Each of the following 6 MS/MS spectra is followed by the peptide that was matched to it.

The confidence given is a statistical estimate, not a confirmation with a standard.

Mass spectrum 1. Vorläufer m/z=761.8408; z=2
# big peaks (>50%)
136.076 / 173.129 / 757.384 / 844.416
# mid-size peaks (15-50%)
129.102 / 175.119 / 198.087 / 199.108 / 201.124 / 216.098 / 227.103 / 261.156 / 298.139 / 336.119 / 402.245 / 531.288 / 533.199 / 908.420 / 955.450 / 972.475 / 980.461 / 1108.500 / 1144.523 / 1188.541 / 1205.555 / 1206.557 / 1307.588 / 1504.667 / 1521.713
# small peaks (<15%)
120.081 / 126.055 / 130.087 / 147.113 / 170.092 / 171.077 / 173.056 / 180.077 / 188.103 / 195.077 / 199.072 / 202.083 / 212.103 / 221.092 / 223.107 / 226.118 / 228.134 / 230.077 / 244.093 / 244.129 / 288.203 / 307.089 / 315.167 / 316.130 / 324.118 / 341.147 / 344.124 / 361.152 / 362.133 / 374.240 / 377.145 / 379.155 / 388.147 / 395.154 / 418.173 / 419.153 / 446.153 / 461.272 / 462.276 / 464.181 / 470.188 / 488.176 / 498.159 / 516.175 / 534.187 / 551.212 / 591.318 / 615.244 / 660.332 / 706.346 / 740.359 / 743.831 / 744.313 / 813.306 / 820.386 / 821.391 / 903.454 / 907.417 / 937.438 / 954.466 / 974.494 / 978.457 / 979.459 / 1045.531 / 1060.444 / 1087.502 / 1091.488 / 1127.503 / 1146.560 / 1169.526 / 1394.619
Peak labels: y1 +R at 175.119, y2 +I at 288.203, y3 +N at 402.245, y4 +E at 531.288, y5 +E at 660.332, y6 +P at 757.384, y7 +S at 844.416, y8 +Q at 972.475, y9 +D at 1087.502, y10 +G at 1144.523, y11 +Y at 1307.588, y12 +S at 1394.619, b2 +QS at 216.098, b5 +YGD at 551.212, y6-NH3 at 740.359, y8-H2O at 954.466, y8-NH3 at 955.450, y10-NH3 at 1127.503, b2-H2O at 198.087, b2-NH3 at 199.072, b3-H2O at 361.152, b3-NH3 at 362.133, b4-H2O at 418.173, b4-NH3 at 419.153, b5-H2O at 533.199, b5-NH3 at 534.187, a2 at 188.103, int(GD) at 173.056, int(PE-CO) at 199.108, int(YG) at 221.092, int(PE) at 227.103, int(NI) at 228.134, int(DQ) at 244.093, int(YGD) at 336.119, int(GDQS) at 388.147, int(YGDQ) at 464.181, int(PEEN) at 470.188, imm. Y at 136.076
Ranked matches:
1. QSYGDQSPEENIR (0.99)
Formula: C62H95N19O26
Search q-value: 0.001
Residues the ladder does not order: none

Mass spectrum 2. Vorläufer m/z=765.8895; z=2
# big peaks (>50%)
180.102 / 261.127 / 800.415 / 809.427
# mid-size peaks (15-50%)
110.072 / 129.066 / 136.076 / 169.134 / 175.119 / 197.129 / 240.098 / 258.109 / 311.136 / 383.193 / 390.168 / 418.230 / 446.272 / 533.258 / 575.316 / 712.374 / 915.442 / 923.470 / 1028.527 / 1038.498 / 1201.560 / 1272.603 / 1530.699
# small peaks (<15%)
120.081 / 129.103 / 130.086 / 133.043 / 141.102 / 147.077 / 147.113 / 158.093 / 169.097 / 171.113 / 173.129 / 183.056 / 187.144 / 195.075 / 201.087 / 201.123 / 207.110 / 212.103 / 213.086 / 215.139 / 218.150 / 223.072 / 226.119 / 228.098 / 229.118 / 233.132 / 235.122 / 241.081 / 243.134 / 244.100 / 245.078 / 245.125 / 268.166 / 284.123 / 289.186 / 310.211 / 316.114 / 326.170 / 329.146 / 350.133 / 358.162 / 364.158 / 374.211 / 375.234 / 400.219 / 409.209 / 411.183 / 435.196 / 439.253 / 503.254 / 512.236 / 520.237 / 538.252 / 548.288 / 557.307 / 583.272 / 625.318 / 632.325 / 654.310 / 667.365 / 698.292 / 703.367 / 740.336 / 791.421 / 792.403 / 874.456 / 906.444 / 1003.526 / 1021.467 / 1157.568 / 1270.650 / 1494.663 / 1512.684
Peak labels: y1 +K at 147.113, y2 +A at 218.150, y3 +A at 289.186, y4 +E at 418.230, y5 +D at 533.258, y6 +V at 632.325, y7 +A at 703.367, y8 +P at 800.415, y9 +D at 915.442, y10 +L at 1028.527, y11 +E at 1157.568, y12 +L at 1270.650, b2 +IM(ox) at 261.127, b3 +L at 374.211, b4 +E at 503.254, y1-H2O at 129.103, y1-NH3 at 130.086, y2-NH3 at 201.123, y4-H2O at 400.219, b2-CH4SO at 197.129, b3-CH4SO at 310.211, b4-CH4SO at 439.253, b6-CH4SO at 667.365, a2 at 233.132, int(PAV) at 268.166, int(DPA) at 284.123, int(DEA) at 316.114, int(LDP) at 326.170, int(ELD) at 358.162, int(DPAV) at 383.193, int(M(ox)LE) at 390.168, int(PAVDE) at 512.236, int(PAVDEA) at 583.272
Ranked matches:
1. IM(ox)LELDPAVDEAAK (0.99)
Formula: C66H111N15O24S
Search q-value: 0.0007
Residues the ladder does not order: I1-M2

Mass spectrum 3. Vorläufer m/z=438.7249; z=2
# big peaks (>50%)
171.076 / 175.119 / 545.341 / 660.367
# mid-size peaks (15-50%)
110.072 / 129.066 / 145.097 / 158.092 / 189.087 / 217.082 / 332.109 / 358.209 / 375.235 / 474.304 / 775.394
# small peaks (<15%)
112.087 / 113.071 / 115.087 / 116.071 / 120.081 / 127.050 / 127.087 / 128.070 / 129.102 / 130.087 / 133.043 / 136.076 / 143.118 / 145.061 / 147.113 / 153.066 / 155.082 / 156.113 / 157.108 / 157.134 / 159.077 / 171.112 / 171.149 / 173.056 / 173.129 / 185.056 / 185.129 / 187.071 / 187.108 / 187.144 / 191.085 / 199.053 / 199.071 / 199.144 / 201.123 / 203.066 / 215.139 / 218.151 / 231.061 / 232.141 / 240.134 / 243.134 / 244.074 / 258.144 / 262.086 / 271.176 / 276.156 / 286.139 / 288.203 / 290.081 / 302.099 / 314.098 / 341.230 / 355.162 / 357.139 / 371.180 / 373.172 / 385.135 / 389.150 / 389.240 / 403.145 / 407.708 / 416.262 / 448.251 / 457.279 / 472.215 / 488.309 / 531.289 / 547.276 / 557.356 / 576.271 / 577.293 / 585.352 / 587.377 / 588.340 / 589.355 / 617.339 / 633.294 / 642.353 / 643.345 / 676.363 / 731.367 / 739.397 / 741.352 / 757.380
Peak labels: y1 +R at 175.119, y2 +L at 288.203, y3 +S at 375.235, y4 +V at 474.304, y5 +A at 545.341, y6 +D at 660.367, y7 +D at 775.394, b2 +TD at 217.082, b3 +D at 332.109, b4 +A at 403.145, y1-H2O at 157.108, y1-NH3 at 158.092, y2-NH3 at 271.176, y3-NH3 at 358.209, y4-NH3 at 457.279, y6-H2O at 642.353, y6-NH3 at 643.345, y7-H2O at 757.380, b2-H2O at 199.071, b3-H2O at 314.098, b4-H2O at 385.135, a2 at 189.087, int(AV-CO) at 143.118, int(DA-CO) at 159.077, int(AV) at 171.112, int(SL-CO) at 173.129, int(DA) at 187.071, int(VS) at 187.108, int(SL) at 201.123, int(DD-CO) at 203.066, int(DD) at 231.061, int(AVS-H2O) at 240.134, int(AVS) at 258.144, int(DAV) at 286.139, int(DDA) at 302.099, int(DAVS) at 373.172, imm. R-NH3 at 112.087
Ranked matches:
1. TDDAVSLR (0.99)
Formula: C35H61N11O15
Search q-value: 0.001
Residues the ladder does not order: none

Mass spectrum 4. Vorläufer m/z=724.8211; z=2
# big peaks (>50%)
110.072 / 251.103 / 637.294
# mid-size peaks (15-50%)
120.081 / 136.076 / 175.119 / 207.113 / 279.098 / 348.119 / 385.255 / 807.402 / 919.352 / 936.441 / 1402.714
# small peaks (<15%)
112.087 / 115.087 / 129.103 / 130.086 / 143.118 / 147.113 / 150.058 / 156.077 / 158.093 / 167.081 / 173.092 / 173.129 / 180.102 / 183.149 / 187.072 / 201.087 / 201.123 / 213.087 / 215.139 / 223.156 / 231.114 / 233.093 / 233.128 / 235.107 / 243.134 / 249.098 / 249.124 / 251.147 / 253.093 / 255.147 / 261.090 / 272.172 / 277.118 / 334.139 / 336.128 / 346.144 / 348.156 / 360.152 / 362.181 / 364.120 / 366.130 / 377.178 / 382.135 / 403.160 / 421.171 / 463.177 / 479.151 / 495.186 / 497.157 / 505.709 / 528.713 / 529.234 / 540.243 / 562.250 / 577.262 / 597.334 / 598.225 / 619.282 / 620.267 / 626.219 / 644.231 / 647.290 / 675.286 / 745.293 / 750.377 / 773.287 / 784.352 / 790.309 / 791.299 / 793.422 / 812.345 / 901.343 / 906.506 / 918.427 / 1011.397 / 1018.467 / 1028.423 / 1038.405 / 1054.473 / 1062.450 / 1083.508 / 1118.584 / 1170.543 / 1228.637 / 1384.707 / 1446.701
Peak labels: y1 +R at 175.119, y3 +SD at 377.178, y4 +Y at 540.243, y5 +P at 637.294, y6 +I at 750.377, y7 +G at 807.402, y8 +E at 936.441, y9 +F at 1083.508, y10 +S at 1170.543, b2 +DY at 279.098, b3 +S at 366.130, b7 at 812.345, y1-NH3 at 158.093, y3-NH3 at 360.152, y5-H2O at 619.282, y5-NH3 at 620.267, y8-H2O at 918.427, y10-NH3(2+) at 577.262, b2-H2O at 261.090, b3-H2O at 348.119, b4-H2O at 495.186, a2 at 251.103, a7 at 784.352, int(EG) at 187.072, int(SF-CO) at 207.113, int(SF) at 235.107, int(FE-CO) at 249.124, int(FE) at 277.118, int(FEG) at 334.139, int(PYS) at 348.156, int(SFEG) at 421.171, imm. R-NH3 at 112.087, imm. F at 120.081, imm. Y at 136.076
Ranked matches:
1. DYSFEGIPYSDR (0.99)
Formula: C65H89N15O23
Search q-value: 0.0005
Residues the ladder does not order: D1-Y2, S10-D11

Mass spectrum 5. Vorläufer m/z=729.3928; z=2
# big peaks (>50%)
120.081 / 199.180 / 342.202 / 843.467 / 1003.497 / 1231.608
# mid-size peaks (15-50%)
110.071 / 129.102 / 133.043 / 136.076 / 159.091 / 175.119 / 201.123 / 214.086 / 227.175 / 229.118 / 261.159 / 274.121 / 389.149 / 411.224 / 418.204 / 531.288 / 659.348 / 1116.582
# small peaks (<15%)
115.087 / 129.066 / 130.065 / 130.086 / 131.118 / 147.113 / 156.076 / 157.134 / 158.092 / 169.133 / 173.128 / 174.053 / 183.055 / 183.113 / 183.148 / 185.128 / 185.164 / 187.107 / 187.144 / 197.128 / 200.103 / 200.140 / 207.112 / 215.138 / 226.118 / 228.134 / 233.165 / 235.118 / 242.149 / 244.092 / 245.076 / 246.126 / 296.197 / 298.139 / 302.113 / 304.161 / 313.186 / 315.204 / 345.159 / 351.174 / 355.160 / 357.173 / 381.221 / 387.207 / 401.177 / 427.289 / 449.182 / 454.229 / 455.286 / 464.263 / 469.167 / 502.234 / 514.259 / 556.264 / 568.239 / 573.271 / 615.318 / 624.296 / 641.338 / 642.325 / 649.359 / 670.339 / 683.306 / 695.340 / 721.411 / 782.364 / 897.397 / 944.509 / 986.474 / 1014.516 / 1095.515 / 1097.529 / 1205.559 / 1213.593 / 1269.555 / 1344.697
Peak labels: y1 +R at 175.119, y2 +E at 304.161, y3 +N at 418.204, y4 +I at 531.288, y5 +Q at 659.348, y7 +LA at 843.467, y8 +C(cam) at 1003.497, y9 +L at 1116.582, y10 +D at 1231.608, y11 +L at 1344.697, b2 +IL at 227.175, b3 +D at 342.202, b4 +L at 455.286, b5 +C(cam) at 615.318, y1-NH3 at 158.092, y3-NH3 at 401.177, y4-NH3 at 514.259, y5-H2O at 641.338, y5-NH3 at 642.325, y8-NH3 at 986.474, y10-H2O at 1213.593, a2 at 199.180, a4 at 427.289, int(LA-CO) at 157.134, int(LA) at 185.128, int(AQ) at 200.103, int(IN-CO) at 200.140, int(LD-CO) at 201.123, int(IN) at 228.134, int(LD) at 229.118, int(QI) at 242.149, int(NE) at 244.092, int(LC(cam)-CO) at 246.126, int(LC(cam)) at 274.121, int(LAQ) at 313.186, int(C(cam)LA) at 345.159, int(LC(cam)L) at 387.207, int(DLC(cam)) at 389.149, int(LDLC(cam)) at 502.234, imm. C(cam) at 133.043
Ranked matches:
1. ILDLC(cam)LAQINER (0.99)
Formula: C62H108N18O20S
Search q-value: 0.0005
Residues the ladder does not order: L6-A7

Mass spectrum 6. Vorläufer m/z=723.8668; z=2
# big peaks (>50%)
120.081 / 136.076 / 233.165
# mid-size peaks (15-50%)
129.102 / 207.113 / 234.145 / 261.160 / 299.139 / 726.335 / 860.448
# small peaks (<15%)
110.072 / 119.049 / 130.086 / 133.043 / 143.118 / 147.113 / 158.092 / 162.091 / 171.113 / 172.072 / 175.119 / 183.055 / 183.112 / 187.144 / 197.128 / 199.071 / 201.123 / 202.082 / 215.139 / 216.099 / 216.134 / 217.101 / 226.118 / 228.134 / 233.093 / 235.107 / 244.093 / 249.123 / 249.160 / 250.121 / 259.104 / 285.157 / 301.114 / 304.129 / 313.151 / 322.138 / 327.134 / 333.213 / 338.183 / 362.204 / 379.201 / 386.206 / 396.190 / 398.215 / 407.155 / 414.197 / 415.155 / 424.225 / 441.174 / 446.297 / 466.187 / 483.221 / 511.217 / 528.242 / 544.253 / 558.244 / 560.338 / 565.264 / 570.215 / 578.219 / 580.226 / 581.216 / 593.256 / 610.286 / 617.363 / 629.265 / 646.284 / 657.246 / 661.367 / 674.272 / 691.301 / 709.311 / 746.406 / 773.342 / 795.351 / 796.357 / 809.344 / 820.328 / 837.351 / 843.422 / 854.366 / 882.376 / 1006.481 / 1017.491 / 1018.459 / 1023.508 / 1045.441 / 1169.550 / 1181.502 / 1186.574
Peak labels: y1 +K at 147.113, y2 +S at 234.145, y3 +V at 333.213, y4 +L at 446.297, y5 +N at 560.338, y6 +G at 617.363, y7 +E at 746.406, y8 +N at 860.448, y9 +Y at 1023.508, y10 +Y at 1186.574, b2 +FI at 261.160, b3 +Y at 424.225, y1-H2O at 129.102, y1-NH3 at 130.086, y2-H2O at 216.134, y8-NH3 at 843.422, y9-NH3 at 1006.481, y10-NH3 at 1169.550, a2 at 233.165, int(GN) at 172.072, int(NE-CO) at 216.099, int(NL) at 228.134, int(NE) at 244.093, int(GNL) at 285.157, int(YY-CO) at 299.139, int(NEG) at 301.114, int(YY) at 327.134, int(YNE) at 407.155, int(EGNL) at 414.197, int(NEGN) at 415.155, int(YYN) at 441.174, int(YYNE) at 570.215, imm. F at 120.081, imm. Y at 136.076
Ranked matches:
1. FIYYNEGNLVSK (0.99)
Formula: C68H99N15O20
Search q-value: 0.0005
Residues the ladder does not order: F1-I2

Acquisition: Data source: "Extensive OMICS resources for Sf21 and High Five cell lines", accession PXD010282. The study's record names Spodoptera frugiperda and Trichoplusia ni. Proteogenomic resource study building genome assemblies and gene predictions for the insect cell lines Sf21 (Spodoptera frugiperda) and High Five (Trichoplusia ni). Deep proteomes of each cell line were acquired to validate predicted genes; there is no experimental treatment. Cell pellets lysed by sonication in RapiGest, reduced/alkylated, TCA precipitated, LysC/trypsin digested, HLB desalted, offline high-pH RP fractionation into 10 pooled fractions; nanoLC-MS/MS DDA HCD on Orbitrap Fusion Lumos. The digesting enzyme was trypsin. Fragment peaks have been charge-reduced to 1+ wherever their charge could be determined.